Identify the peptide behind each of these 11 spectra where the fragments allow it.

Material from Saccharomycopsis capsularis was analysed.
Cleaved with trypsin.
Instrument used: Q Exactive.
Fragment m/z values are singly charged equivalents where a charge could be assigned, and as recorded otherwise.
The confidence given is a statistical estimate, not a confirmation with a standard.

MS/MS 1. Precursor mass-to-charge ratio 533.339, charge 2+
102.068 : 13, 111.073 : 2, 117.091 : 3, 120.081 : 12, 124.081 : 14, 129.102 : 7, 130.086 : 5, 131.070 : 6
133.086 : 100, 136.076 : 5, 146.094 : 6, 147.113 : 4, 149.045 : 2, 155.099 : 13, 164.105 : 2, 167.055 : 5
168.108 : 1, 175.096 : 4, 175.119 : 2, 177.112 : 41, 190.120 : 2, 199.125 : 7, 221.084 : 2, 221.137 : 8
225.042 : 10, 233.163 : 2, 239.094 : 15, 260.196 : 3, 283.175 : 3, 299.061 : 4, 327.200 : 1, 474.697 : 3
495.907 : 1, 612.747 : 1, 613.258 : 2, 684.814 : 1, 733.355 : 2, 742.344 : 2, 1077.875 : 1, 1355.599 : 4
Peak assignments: nothing assigned
Best candidate: not identified

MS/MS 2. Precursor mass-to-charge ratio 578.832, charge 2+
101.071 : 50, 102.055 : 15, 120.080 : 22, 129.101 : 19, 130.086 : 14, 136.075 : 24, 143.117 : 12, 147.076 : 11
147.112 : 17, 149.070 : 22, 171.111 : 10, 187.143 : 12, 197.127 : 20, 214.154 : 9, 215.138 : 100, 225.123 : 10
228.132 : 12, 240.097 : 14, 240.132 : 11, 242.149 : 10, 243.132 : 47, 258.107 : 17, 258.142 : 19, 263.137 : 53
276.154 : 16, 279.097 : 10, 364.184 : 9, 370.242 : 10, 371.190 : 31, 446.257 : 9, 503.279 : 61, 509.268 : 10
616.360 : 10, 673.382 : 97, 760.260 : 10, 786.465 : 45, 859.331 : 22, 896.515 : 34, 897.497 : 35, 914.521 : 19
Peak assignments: nothing assigned
Best candidate: unknown

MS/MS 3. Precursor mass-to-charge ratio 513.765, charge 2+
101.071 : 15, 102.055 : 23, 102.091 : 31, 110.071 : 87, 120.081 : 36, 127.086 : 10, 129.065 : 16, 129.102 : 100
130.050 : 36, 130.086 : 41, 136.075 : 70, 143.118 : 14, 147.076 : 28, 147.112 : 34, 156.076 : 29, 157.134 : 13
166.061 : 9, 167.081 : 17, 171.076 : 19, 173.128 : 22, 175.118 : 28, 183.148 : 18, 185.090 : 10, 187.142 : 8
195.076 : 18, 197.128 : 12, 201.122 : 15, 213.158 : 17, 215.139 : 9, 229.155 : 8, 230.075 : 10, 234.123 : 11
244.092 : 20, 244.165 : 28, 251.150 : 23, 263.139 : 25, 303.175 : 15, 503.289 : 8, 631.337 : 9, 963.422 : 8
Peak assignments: nothing assigned
Best candidate: none found

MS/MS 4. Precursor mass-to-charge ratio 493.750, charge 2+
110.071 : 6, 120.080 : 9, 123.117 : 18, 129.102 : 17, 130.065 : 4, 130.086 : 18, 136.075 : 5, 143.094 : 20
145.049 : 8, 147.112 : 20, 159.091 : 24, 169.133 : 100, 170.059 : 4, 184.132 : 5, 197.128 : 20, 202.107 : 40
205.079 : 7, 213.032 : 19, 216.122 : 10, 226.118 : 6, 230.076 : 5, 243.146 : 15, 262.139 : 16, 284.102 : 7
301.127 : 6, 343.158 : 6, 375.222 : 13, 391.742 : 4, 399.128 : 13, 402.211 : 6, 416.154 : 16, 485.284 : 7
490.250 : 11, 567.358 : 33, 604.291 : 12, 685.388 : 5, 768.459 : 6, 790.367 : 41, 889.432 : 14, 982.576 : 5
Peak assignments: nothing assigned
Best candidate: not identified

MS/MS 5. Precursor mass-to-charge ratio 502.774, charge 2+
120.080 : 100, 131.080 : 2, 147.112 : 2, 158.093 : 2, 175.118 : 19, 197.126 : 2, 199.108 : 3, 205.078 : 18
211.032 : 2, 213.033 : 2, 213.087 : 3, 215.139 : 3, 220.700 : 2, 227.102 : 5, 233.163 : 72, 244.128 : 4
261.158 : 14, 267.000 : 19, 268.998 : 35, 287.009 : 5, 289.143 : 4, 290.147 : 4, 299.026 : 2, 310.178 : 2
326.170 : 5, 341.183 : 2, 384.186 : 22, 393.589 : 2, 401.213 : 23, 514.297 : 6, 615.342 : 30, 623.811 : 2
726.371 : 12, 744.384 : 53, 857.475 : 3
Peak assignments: 175.118 [y1] | 401.213 [y3] | 514.297 [y4] | 615.342 [y5] | 744.384 [y6] | 857.475 [y7] | 261.158 [b2] | 158.093 [y1-NH3] | 384.186 [y3-NH3] | 726.371 [y6-H2O] | 233.163 [a2] | 197.126 [int. TL-H2O] | 199.108 [int. PE-CO] | 215.139 [int. TL] | 227.102 [int. PE] | 120.080 [imm F]
Best candidate: FLETLPER (confidence 95%)
Mods: none
Elemental formula: C46H73N11O14
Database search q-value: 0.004

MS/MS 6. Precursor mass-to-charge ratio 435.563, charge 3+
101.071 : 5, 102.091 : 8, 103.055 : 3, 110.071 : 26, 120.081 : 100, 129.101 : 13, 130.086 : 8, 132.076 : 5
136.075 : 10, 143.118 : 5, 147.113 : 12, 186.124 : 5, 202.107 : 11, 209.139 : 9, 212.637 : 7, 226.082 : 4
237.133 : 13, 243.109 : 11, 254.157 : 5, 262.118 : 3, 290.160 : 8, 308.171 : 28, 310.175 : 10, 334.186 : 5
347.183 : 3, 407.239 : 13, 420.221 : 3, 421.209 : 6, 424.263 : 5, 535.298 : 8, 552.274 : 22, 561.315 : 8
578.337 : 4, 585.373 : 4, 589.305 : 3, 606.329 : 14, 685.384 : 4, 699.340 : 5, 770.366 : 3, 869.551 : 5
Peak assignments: nothing assigned
Best candidate: unknown

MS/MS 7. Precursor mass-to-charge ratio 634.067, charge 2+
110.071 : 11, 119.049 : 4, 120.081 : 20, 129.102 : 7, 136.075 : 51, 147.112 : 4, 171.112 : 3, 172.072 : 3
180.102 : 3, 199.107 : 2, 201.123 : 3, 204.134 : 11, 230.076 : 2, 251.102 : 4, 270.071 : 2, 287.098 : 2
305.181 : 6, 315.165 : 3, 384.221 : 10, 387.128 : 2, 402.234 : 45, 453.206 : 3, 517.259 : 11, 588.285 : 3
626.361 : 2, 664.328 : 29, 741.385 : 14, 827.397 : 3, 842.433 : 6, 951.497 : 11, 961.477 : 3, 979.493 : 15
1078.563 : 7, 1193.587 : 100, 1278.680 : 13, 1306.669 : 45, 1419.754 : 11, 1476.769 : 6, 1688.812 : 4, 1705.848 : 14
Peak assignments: nothing assigned
Best candidate: no confident match

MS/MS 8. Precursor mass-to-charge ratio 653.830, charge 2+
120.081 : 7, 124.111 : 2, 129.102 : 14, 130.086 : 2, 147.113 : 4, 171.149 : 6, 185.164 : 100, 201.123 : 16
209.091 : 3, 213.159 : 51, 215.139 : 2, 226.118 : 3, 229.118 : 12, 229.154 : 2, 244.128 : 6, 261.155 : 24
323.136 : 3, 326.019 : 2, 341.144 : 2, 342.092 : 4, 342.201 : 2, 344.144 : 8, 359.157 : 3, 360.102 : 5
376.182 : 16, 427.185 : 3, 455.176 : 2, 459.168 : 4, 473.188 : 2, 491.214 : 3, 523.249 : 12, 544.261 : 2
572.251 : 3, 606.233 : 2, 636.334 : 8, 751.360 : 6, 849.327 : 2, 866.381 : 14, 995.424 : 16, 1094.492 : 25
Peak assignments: nothing assigned
Best candidate: no peptide assigned

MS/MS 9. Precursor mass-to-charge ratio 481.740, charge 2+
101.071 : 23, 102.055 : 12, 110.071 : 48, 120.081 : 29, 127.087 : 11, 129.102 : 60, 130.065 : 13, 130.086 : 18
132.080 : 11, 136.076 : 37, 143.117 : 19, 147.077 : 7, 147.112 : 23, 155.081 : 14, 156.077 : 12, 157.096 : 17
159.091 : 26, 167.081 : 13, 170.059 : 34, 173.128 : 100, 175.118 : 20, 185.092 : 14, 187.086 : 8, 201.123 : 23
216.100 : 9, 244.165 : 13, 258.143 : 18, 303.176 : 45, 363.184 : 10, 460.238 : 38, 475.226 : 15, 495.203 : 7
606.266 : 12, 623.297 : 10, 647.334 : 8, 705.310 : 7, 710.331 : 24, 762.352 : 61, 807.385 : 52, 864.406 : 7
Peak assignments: 175.118 [y1] | 303.176 [y2] | 475.226 [y4] | 606.266 [y5] | 762.352 [y7] | 201.123 [b2] | 258.143 [b3] | 173.128 [a2] | 101.071 [imm Q]
Best candidate: TVGVMGDQR (confidence 90%)
Mods: none
Elemental formula: C38H67N13O14S
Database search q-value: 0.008

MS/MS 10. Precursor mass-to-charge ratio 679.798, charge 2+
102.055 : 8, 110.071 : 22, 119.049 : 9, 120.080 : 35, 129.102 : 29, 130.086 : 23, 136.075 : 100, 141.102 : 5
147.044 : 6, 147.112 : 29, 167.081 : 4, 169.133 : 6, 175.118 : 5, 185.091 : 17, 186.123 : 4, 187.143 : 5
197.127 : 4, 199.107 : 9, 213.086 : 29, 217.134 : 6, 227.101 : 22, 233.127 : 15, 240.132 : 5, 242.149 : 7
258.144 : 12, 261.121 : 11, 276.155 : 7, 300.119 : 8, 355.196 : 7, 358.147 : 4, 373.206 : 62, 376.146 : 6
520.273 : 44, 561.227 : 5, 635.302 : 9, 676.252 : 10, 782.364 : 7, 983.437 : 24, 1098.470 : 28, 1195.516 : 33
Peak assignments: nothing assigned
Best candidate: not identified

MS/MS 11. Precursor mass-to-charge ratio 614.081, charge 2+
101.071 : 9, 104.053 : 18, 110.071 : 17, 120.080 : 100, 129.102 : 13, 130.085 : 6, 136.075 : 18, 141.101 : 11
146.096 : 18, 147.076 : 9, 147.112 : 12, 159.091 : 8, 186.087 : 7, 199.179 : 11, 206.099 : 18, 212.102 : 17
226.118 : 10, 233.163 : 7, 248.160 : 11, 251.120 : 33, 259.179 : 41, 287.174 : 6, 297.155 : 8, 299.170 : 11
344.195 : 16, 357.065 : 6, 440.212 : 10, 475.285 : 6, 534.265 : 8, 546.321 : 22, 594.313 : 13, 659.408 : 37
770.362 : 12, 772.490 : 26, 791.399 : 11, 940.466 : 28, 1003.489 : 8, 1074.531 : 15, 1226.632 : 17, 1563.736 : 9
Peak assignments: nothing assigned
Best candidate: no reliable match